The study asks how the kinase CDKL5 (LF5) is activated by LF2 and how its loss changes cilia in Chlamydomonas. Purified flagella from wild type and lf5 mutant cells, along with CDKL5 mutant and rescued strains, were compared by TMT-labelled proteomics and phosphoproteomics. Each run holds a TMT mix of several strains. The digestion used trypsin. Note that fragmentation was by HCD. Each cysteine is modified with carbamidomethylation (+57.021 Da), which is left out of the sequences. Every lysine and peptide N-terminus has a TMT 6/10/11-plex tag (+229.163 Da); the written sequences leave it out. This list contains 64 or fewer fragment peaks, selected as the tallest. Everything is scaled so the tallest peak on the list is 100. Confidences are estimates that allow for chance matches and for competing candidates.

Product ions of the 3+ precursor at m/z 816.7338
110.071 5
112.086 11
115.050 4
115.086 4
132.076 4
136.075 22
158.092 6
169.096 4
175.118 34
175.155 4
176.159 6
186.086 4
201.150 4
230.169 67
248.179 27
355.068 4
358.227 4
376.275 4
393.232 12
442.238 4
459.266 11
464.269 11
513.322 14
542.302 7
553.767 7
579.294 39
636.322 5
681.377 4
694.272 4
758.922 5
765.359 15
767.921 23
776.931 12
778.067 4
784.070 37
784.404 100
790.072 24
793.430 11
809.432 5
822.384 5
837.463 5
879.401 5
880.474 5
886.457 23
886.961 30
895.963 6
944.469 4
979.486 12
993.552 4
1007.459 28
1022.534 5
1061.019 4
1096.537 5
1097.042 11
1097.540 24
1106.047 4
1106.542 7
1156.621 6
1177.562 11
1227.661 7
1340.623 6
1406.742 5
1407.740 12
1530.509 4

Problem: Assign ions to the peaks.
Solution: Imm-R-NH3 = 112.086; Imm-Y = 136.075; y1-NH3 = 158.092; y1 = 175.118; tag ion = 230.169; b1 = 393.232; y4-NH3 = 442.238; y4 = 459.266; b2 = 464.269; y5-H3PO4 = 542.302; b3 = 579.294; b4 = 636.322; b5 = 765.359; precursor-H3PO4^3 = 784.070; precursor-H3PO4^3 isotope = 784.404; y15-H3PO4^2 = 793.430; b6 = 822.384; b7 = 879.401; y17-H3PO4^2 = 886.457; y17-H3PO4^2 isotope = 886.961; y19-H3PO4^2 = 979.486; b8 = 1007.459; b10 = 1177.562; b11 = 1340.623

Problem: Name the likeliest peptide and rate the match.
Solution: YADGEGGQVAYIAQRT(ph)QVGR (0.99)